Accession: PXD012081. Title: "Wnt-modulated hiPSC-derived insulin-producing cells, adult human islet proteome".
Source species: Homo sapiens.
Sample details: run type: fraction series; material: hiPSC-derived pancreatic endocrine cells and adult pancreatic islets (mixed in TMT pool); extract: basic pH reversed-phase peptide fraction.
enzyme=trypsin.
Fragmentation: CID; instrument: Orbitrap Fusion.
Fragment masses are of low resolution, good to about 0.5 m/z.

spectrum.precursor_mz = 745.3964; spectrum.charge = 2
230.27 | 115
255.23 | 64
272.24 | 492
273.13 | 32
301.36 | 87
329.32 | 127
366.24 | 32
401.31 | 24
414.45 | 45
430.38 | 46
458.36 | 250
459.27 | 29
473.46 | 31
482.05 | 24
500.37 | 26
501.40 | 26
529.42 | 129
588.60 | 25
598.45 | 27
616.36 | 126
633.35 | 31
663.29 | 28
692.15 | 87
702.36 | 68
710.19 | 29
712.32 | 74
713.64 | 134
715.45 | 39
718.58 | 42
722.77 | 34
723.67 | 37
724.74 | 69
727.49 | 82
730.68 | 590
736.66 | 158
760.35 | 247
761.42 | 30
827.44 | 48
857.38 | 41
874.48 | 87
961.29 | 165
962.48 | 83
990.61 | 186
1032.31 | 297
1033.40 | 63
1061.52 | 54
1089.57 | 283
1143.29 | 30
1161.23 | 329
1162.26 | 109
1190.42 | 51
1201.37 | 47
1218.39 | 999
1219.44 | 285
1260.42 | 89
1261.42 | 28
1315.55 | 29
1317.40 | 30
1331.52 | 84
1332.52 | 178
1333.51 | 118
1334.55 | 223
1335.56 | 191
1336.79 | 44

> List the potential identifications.
(tmt)-VEASNPYVEPR
Confidence: 0.99

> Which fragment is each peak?
mz,ion
255.23,y2-NH3
272.24,y2
301.36,a1
329.32,b1
401.31,y3
430.38,a2
458.36,b2
459.27,b2 M+1
500.37,y4
501.40,a3
529.42,b3
598.45,b4-H2O
616.36,b4
663.29,y5
702.36,a5
712.32,b5-H2O
730.68,b5
736.66,precursor-H2O 2+
760.35,y6
761.42,y6 M+1
827.44,b6
857.38,y7-NH3
874.48,y7
961.29,y8
962.48,y8 M+1
990.61,b7
1032.31,y9
1033.40,y9 M+1
1061.52,a8
1089.57,b8
1161.23,y10
1162.26,y10 M+1
1218.39,b9
1219.44,b9 M+1
1315.55,b10

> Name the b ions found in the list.
b1, b2, b3, b4, b5, b6, b7, b8, b9 and b10.

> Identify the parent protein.
Cadherin-6 (CDH6, P55285), residues 347 to 357.

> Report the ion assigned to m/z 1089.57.
What appears at m/z 1089.57 is b8, namely the first 8 residues (VEASNPYV), charge 1+.

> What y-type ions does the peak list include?
y2, y3, y4, y5, y6, y7, y8, y9 and y10.